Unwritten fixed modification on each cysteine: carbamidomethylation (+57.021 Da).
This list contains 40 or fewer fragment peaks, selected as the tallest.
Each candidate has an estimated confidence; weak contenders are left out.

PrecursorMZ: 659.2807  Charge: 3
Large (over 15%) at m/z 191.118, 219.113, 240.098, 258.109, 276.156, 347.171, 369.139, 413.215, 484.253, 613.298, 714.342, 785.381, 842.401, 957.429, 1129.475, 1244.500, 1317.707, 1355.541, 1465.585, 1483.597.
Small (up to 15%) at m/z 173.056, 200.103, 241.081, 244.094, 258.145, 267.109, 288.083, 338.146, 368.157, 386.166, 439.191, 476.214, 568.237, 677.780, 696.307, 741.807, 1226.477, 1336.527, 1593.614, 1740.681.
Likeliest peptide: FAQEQQDGDDGATEAHEK
Probability correct: 99%
Close rivals: nothing close
Mods: none; Formula: C80H118N24O35; Calculated mass: 1974.8191 Da; Explained intensity: 85%; Bond coverage: 13 of 17; Protein match: Uncharacterized protein (SMACR_03465, A0A8S8ZXP4); Position in protein: 464-481; Species: Sordaria macrospora; Order not shown by the fragments: F1-A2, G8-D9, E17-K18
Explained peaks: y6 = 714.342; y8 = 842.401; y4 = 484.253; a2 = 191.118; y3 = 413.215; y9 = 957.429; y11 = 1129.475; y12 = 1244.500; y5 = 613.298; b2 = 219.113; QE-H2O internal = 240.098; y7 = 785.381; y14-NH3 = 1483.597; QE internal = 258.109; y13-NH3 = 1355.541; b3 = 347.171; y2 = 276.156; QEQ internal = 386.166; y2-H2O = 258.145; DGD internal = 288.083; QD internal = 244.094; AQ internal = 200.103; b4 = 476.214; QEQ-H2O internal = 368.157; HE internal = 267.109; EAH internal = 338.146; y13-H2O²⁺ = 677.780; y14-H2O²⁺ = 741.807; DG internal = 173.056; TEAH internal = 439.191

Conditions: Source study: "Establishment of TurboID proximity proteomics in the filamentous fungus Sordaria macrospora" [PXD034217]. Source organism: Sordaria macrospora. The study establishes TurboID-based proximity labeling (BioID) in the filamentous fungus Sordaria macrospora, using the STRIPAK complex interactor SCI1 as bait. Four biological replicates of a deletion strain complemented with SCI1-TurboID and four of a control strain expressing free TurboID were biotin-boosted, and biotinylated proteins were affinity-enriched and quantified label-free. Proteins were subjected to digestion with trypsin. Tandem mass spectra were obtained on Q Exactive HF. Peaks come from MaxQuant's processed lists, in which most multiply charged fragments are given as 1+.